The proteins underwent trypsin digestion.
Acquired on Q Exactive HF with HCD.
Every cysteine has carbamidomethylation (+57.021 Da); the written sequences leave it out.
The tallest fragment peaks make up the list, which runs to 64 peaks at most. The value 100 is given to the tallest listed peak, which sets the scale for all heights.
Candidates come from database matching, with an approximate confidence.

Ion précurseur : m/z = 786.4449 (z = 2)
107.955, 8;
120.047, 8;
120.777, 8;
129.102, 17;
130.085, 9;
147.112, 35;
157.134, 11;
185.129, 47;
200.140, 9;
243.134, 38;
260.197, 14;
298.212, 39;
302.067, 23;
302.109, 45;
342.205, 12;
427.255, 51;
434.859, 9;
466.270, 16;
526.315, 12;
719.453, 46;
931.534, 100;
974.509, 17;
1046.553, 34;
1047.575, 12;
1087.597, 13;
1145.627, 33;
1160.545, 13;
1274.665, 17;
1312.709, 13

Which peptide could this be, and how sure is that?
#1 ALLEVDPDFRGVLK [almost certain, 99%]

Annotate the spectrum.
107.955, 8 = ?;
120.047, 8 = ?;
120.777, 8 = ?;
129.102, 17 = y1-H2O;
130.085, 9 = y1-NH3;
147.112, 35 = y1;
157.134, 11 = a2;
185.129, 47 = b2;
200.140, 9 = ?;
243.134, 38 = internal LE;
260.197, 14 = y2;
298.212, 39 = b3;
302.067, 23 = ?;
302.109, 45 = ?;
342.205, 12 = ?;
427.255, 51 = b4;
434.859, 9 = ?;
466.270, 16 = y8++;
526.315, 12 = b5;
719.453, 46 = y6;
931.534, 100 = y8;
974.509, 17 = ?;
1046.553, 34 = y9;
1047.575, 12 = ?;
1087.597, 13 = ?;
1145.627, 33 = y10;
1160.545, 13 = ?;
1274.665, 17 = y11;
1312.709, 13 = ?